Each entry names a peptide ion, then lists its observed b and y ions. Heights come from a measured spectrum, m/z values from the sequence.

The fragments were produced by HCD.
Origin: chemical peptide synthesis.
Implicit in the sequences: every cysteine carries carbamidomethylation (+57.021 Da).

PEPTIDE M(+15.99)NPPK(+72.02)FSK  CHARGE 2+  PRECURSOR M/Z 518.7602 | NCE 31
pic 147.113 intensité 34 y1
pic 234.145 intensité 6 y2
pic 262.086 intensité 34 b2
pic 339.695 intensité 1 y5++
pic 359.138 intensité 5 b3
pic 381.213 intensité 7 y3
pic 388.221 intensité 27 y6++
pic 402.191 intensité 1 b6++
pic 445.243 intensité 2 y7++
pic 581.329 intensité 4 y4
pic 678.382 intensité 29 y5
pic 775.435 intensité 100 y6
pic 803.376 intensité 1 b6
pic 889.478 intensité 1 y7

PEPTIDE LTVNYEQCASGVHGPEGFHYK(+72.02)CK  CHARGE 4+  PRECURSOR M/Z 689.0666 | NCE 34
pic 147.113 intensité 66 y1
pic 215.139 intensité 99 b2
pic 307.143 intensité 97 y2
pic 314.207 intensité 100 b3
pic 428.250 intensité 16 b4
pic 591.314 intensité 13 b5
pic 647.798 intensité 16 y10++
pic 794.372 intensité 12 y13++
pic 973.939 intensité 29 b18++
pic 1008.445 intensité 41 b8
pic 1140.514 intensité 23 y8
pic 1220.526 intensité 21 y20++
pic 1294.589 intensité 42 y10

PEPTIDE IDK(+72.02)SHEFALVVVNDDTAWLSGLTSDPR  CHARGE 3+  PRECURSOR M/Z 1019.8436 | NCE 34
pic 175.119 intensité 27 y1
pic 229.118 intensité 6 b2
pic 272.172 intensité 100 y2
pic 474.231 intensité 6 y4
pic 653.325 intensité 5 b5
pic 745.384 intensité 6 y7
pic 782.368 intensité 9 b6
pic 832.416 intensité 13 y8
pic 929.436 intensité 6 b7
pic 945.500 intensité 9 y9
pic 1000.473 intensité 14 b8
pic 1113.557 intensité 12 b9
pic 1131.579 intensité 7 y10
pic 1202.616 intensité 5 y11
pic 1212.626 intensité 13 b10
pic 1303.664 intensité 6 y12
pic 1311.694 intensité 6 b11

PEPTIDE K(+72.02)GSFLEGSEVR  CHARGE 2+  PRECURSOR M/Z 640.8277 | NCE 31
pic 175.119 intensité 100 y1
pic 258.145 intensité 43 b2
pic 274.187 intensité 17 y2
pic 345.177 intensité 56 b3
pic 367.690 intensité 1 b6++
pic 403.230 intensité 2 y3
pic 492.245 intensité 15 b4
pic 547.283 intensité 53 y5
pic 676.326 intensité 68 y6
pic 734.372 intensité 1 b6
pic 789.410 intensité 37 y7
pic 936.479 intensité 23 y8
pic 1023.511 intensité 35 y9
pic 1080.532 intensité 49 y10
pic 1106.536 intensité 1 b10

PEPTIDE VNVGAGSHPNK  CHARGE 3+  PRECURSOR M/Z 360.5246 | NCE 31
pic 131.081 intensité 5 y2++
pic 147.113 intensité 26 y1
pic 214.119 intensité 100 b2
pic 261.156 intensité 5 y2
pic 291.653 intensité 1 y5++
pic 313.187 intensité 4 b3
pic 320.164 intensité 36 y6++
pic 355.683 intensité 27 y7++
pic 358.208 intensité 59 y3
pic 384.193 intensité 83 y8++
pic 410.209 intensité 7 b9++
pic 433.728 intensité 25 y9++
pic 490.749 intensité 3 y10++
pic 495.267 intensité 4 y4
pic 582.299 intensité 8 y5
pic 639.321 intensité 62 y6
pic 710.358 intensité 21 y7
pic 767.379 intensité 84 y8

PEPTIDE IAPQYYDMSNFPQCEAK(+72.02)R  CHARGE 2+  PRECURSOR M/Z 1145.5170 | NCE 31
pic 175.119 intensité 100 y1
pic 185.128 intensité 10 b2
pic 282.181 intensité 14 b3
pic 375.235 intensité 28 y2
pic 410.240 intensité 15 b4
pic 446.272 intensité 34 y3
pic 573.303 intensité 20 b5
pic 575.315 intensité 21 y4
pic 736.366 intensité 29 b6
pic 851.393 intensité 4 b7
pic 859.369 intensité 2 y13++
pic 863.404 intensité 5 y6
pic 982.434 intensité 13 b8
pic 1069.466 intensité 3 b9
pic 1183.509 intensité 6 b10
pic 1330.577 intensité 8 b11
pic 1427.630 intensité 1 b12
pic 1554.667 intensité 1 y12
pic 1555.689 intensité 22 b13

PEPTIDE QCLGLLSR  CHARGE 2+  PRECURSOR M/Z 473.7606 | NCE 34
pic 175.119 intensité 42 y1
pic 262.151 intensité 19 y2
pic 289.096 intensité 8 b2
pic 375.235 intensité 45 y3
pic 402.181 intensité 1 b3
pic 488.319 intensité 16 y4
pic 545.341 intensité 100 y5
pic 658.425 intensité 73 y6
pic 818.455 intensité 18 y7